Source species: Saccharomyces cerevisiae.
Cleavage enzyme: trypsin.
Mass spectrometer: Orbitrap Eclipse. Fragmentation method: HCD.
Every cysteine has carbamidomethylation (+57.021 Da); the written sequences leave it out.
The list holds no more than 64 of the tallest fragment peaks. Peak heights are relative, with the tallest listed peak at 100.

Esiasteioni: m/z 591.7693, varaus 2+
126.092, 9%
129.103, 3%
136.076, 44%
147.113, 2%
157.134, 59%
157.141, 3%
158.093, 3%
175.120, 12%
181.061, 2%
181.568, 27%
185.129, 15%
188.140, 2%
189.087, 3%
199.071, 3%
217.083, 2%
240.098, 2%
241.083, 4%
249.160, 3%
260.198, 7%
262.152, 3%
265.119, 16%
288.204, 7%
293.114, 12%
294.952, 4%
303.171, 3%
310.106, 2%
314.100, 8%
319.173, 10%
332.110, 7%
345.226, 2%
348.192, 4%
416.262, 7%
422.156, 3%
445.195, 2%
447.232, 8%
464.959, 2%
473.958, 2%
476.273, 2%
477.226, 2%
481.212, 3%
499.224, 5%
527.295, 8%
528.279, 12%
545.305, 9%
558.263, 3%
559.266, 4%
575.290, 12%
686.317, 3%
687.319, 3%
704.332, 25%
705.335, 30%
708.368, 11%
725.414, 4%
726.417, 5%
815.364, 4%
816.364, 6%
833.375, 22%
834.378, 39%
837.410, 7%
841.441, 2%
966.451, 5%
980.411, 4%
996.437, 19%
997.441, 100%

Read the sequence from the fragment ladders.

Precursor neutral mass is 1181.524 Da (m/z 591.7693, charge state 2+).

The y ions, taken from the C-terminus, build up from water plus a proton (19.018):
y1 175.120: +156.102 = R
y 345.226: +170.106 = a gap that fits A + V, or G + L/I (order open)
y 416.262: +71.036 = A
y 545.305: +129.043 = E
y 708.368: +163.063 = Y
y 837.410: +129.042 = E
y 966.451: +129.041 = E
From the final y ion to the whole peptide (MH+): 216.08 = a gap that fits D + T, or E + S (order open)

So far the sequence reads <gap 216.08>EEYEA<gap 170.106>R, with masses in place of the unread parts.

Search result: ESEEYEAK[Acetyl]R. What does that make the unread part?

Gap 216.08 -> ES (216.075)
Gap 170.106 -> K[Acetyl] (170.106)
Peptide mass: 1181.520 Da (calculated).

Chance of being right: 99%
Peak identities: 136.076 = immonium Y; 528.279 = y(4)-NH3; 175.120 = y(1); 708.368 = y(5); 545.305 = y(4); 126.092 = immonium K(ac)-NH3; 527.295 = y(4)-H2O; 416.262 = y(3); 837.410 = y(6); 966.451 = y(7); 199.071 = b(2)-H2O; 189.087 = a(2); 158.093 = y(1)-NH3; 217.083 = b(2); 345.226 = y(2)